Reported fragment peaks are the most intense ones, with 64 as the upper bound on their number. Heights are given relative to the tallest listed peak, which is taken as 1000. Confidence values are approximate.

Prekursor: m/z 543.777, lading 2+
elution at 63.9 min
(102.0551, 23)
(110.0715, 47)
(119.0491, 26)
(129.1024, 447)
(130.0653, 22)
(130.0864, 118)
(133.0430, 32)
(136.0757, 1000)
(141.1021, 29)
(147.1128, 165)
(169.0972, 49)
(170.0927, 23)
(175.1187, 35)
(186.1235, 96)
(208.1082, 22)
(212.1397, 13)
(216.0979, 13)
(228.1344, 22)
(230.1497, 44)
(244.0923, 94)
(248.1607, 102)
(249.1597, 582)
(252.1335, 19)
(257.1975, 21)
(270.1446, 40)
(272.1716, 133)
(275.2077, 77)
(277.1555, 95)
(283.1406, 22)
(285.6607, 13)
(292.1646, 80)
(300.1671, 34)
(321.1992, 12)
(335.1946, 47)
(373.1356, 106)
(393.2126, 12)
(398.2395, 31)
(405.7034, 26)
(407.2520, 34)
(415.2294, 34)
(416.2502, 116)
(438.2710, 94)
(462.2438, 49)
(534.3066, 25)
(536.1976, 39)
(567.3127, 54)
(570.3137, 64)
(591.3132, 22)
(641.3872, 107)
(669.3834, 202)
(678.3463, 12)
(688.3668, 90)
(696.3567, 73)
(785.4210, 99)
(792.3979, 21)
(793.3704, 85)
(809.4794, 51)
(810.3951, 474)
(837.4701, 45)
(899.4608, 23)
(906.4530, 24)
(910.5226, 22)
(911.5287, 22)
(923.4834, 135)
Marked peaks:
| m/z | ion |
|---|---|
| 147.1128 | y1 |
| 275.2077 | y2 |
| 438.2710 | y3 |
| 567.3127 | y4 |
| 696.3567 | y5 |
| 810.3951 | y6 |
| 405.7034 | y6++ |
| 923.4834 | y7 |
| 462.2438 | y7++ |
| 277.1555 | b2 |
| 129.1024 | y1-H2O |
| 130.0864 | y1-NH3 |
| 257.1975 | y2-H2O |
| 678.3463 | y5-H2O |
| 793.3704 | y6-NH3 |
| 906.4530 | y7-NH3 |
| 249.1597 | a2 |
| 216.0979 | int NE-CO |
| 228.1344 | int LN |
| 244.0923 | int NE |
| 292.1646 | int YK |
| 373.1356 | int NEE |
| 536.1976 | int NEEY |
| 102.0551 | imm E |
| 136.0757 | imm Y |
Ranked matches:
1) YLNEEYKK (0.99)
Matched intensity: 68%
Cleavages seen: 7 of 7
Residues the ladder does not order: none

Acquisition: The biological source of the sample is Homo sapiens. Experimental condition: material: ejaculated spermatozoa. Digested with trypsin. Which fragmentation method? HCD.